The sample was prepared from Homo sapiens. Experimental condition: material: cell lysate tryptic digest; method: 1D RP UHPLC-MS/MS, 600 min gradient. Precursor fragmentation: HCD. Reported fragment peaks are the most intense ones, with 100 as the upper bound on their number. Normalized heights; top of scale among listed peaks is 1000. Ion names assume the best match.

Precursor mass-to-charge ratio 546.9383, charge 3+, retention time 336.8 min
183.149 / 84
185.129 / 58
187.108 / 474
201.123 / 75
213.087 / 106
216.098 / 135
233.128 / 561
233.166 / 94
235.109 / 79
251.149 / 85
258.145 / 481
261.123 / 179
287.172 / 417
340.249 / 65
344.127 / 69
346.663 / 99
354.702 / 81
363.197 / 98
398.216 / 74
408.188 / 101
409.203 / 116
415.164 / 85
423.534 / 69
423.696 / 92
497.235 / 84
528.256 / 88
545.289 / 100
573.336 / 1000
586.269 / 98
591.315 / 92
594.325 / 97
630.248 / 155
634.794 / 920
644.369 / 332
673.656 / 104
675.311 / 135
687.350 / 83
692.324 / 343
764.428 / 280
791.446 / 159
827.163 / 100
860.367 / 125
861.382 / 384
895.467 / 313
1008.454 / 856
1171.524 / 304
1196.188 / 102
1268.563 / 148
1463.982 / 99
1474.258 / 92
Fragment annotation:
187.11 b2
258.15 b3
409.20 y3
528.26 y4-H2O
586.27 y8²⁺
634.79 y9²⁺
675.31 y5
861.38 y6
1008.45 y7
1171.52 y8
1268.56 y9
Likeliest peptide: SVALPYFWEHFDK
Chance of being right: 99%
Chemical formula: C81H107N17O20
Explained intensity: 39%
Source protein: Elongation factor 1-gamma (EEF1G, P26641)
Residues the ladder does not order: S1-V2, E9-H10, F11-K13